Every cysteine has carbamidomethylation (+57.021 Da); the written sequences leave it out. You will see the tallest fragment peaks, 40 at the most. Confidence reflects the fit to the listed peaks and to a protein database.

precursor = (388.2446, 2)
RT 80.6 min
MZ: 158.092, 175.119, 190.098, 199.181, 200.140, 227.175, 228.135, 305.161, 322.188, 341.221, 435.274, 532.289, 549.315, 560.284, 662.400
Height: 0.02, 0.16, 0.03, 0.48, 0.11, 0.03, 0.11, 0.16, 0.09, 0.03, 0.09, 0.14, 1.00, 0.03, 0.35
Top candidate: LLGGLFR
Reliability: 0.50
Close rivals: LLGGIFR, probability 0.50
Mass alone cannot separate the I and L versions.
Precursor neutral mass: 774.475 Da
Annotation under the best match:
  158.092 y1-NH3
  175.119 y1
  199.181 a2
  227.175 b2
  228.135 internal LGG
  305.161 y2-NH3
  322.188 y2
  341.221 b4
  435.274 y3
  532.289 y5-NH3
  549.315 y5
  662.400 y6

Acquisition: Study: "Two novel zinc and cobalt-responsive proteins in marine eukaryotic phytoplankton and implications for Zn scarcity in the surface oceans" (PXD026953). Sample details: organism: Thalassiosira pseudonana; strain: CCMP1335; material: whole cells; treatment: cobalt added (no zinc); time: log phase; medium: EDTA-buffered trace metal seawater medium. Protease for the digest: trypsin. Analysis was carried out on Q Exactive.